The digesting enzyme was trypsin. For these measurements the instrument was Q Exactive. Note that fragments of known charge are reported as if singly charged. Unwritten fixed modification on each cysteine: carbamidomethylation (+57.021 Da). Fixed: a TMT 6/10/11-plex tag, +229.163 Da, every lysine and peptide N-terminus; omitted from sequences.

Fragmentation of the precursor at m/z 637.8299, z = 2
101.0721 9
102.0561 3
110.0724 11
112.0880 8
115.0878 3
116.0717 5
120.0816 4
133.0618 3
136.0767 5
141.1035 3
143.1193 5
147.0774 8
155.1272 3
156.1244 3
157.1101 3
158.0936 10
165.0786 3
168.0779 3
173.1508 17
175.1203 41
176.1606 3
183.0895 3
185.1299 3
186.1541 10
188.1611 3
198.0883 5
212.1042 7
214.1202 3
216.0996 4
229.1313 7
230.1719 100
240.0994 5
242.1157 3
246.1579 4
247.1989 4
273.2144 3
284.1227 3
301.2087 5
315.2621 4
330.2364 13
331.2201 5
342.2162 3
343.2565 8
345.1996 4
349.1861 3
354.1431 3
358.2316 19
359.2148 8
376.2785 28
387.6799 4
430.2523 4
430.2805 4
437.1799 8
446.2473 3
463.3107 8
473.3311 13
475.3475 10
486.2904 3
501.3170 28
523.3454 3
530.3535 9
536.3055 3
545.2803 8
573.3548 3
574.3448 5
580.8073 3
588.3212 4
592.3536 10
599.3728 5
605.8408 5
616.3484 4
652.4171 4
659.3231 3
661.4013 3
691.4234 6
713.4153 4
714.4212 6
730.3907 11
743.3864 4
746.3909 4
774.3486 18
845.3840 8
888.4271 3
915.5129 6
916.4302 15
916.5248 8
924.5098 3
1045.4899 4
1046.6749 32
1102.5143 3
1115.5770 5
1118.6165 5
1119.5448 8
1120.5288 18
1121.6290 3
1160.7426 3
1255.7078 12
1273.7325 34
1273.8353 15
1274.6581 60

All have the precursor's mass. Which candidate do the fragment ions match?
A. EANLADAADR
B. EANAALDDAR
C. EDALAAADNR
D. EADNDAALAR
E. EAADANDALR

EADNDAALAR, listed as D. Compare the matched b and y ions: 4 for A, 5 for B, 5 for C, 13 for D and 5 for E.

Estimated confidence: very high
Identified fragments:
imm(E): 102.0561
imm(R-NH3): 112.0880
y1-H2O: 157.1101
y1-NH3: 158.0936
y1: 175.1203
y2-NH3: 229.1313
intact tag: 230.1719
y2: 246.1579
a1: 331.2201
y3-NH3: 342.2162
b1: 359.2148
b2: 430.2523
y4: 430.2805
y5: 501.3170
b3: 545.2803
y6: 616.3484
b4: 659.3231
y7: 730.3907
b5: 774.3486
b6: 845.3840
a7: 888.4271
b7: 916.4302
p: 1274.6581